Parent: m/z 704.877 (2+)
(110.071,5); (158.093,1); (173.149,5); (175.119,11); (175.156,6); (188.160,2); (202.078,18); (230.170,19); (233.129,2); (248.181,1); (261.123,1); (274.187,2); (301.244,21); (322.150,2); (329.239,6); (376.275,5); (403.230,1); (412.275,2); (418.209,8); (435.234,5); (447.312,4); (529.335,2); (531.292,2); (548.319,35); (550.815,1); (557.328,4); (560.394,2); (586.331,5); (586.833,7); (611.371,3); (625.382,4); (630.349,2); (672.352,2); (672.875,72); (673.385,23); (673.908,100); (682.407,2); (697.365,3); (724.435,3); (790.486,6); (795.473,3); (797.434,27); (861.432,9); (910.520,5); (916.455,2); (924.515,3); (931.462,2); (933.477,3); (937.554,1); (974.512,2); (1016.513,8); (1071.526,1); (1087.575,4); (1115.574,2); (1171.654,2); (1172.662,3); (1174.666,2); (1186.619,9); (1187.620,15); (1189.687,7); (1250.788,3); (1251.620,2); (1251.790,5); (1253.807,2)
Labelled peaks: 175.119 is y(1); 435.234 is y(3); 548.319 is y(4); 933.477 is y(8); 329.239 is b(1); 861.432 is b(6); 974.512 is b(7); 158.093 is y(1)-NH3; 418.209 is y(3)-NH3; 531.292 is y(4)-NH3; 916.455 is y(8)-NH3; 1016.513 is y(9)-CH4SO; 412.275 is b(2)-CH4SO; 611.371 is b(4)-CH4SO; 682.407 is b(5)-CH4SO; 797.434 is b(6)-CH4SO; 910.520 is b(7)-CH4SO; 301.244 is a(1); 672.875 is precursor-CH4SO++; 230.170 is whole tag
Assignment: [TMT6plex]-VM[Oxidation]AQADIPYR
Reliability: high
Mods: a TMT 6/10/11-plex tag on the N-terminus and oxidation on M2; Chemical formula: C59[13C]4H102N15[15N]O18S; Calculated monoisotopic mass: 1407.7383 Da; Bond coverage: 5 of 9; Precursor neutral mass: 1407.739 Da

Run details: The sample originates from Chryseobacterium sp. P567. The sample: strain: WX1; material: cells; time: 24 h; medium: doxycycline degradation medium. For digestion, trypsin was used. Instrument: Orbitrap Exploris 480, HCD.